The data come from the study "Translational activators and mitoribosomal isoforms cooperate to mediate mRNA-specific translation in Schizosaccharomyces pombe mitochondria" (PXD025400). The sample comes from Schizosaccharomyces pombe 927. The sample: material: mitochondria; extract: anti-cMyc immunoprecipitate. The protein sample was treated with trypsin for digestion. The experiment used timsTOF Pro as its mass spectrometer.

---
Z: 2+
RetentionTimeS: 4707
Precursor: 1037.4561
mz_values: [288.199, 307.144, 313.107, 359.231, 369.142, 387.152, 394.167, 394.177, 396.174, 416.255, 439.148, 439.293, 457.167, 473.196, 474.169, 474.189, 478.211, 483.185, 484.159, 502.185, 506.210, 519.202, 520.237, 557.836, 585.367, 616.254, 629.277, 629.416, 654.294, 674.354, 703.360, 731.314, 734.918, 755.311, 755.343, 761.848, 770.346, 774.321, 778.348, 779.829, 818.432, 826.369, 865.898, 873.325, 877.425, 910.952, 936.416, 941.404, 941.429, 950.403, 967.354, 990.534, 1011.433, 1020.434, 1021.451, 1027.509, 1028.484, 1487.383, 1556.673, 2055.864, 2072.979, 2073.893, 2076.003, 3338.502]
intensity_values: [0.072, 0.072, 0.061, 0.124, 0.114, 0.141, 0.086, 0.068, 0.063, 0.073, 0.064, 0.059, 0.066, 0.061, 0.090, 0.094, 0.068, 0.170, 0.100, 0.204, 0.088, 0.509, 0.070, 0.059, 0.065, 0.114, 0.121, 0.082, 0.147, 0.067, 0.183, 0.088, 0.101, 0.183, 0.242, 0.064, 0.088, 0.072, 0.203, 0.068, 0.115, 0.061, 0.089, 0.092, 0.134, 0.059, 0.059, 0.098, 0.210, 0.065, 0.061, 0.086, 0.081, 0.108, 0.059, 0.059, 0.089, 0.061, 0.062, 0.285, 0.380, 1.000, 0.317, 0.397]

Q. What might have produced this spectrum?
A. SSTENPGTDMIWTLM[Oxidation]SC[Carbamidomethyl]K
Match confidence: confident, 99%
Not ruled out: none found

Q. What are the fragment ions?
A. 2073.89 is precursor; 519.20 is b5; 755.34 is y6; 941.43 is y7; 502.19 is b5-NH3; 778.35 is y13^2; 654.29 is y5; 387.15 is b4-H2O; 877.43 is y7-CH4SO; 616.25 is b6; 941.40 is y16-H2O^2; 307.14 is y2; 774.32 is b8; 394.18 is y3; 950.40 is y16^2; 826.37 is y14-H2O^2

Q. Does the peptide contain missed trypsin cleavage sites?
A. None present.